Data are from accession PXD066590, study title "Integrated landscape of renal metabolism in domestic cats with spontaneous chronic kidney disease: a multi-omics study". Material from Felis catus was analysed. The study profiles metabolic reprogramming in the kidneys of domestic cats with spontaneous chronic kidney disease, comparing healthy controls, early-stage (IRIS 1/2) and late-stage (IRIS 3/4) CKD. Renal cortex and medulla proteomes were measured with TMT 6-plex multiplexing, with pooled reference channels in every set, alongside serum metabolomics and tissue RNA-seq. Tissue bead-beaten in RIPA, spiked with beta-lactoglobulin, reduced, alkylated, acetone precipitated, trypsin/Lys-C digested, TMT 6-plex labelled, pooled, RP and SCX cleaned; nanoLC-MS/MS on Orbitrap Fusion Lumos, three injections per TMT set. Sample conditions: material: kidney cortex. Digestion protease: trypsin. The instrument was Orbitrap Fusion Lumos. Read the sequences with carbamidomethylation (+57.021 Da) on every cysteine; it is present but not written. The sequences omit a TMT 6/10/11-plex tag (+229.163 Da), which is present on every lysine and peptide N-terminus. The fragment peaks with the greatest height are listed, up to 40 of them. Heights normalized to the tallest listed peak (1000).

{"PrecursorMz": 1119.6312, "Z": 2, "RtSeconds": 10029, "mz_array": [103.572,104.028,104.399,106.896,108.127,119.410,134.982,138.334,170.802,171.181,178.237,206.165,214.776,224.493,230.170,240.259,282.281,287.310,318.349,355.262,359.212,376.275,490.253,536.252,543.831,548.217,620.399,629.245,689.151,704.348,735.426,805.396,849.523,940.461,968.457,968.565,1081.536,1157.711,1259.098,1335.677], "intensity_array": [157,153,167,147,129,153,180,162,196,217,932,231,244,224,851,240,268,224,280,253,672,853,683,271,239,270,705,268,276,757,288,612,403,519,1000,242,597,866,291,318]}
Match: EMVDTYLPVILDMIK (confidence 0.99)
Modified residues: only the fixed ones
Molecular formula: C97[13C]8H174N18[15N]2O28S2
Monoisotopic mass: 2237.2457 Da
Precursor mass error: +1.0 ppm
Bond coverage: 9 of 14
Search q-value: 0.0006
From protein: Prosaposin (PSAP, A0ABI7YHN0)
Protein positions: 155-169
Organism: Felis catus
Residues the ladder does not order: V3-D4, P8-L11, M13-I14
Marked peaks: 376.275 (y1), 620.399 (y3), 735.426 (y4), 1157.711 (y8), 359.212 (b1), 490.253 (b2), 704.348 (b4), 805.396 (b5), 968.457 (b6), 1081.536 (b7), 940.461 (a6), 230.170 (cleaved tag)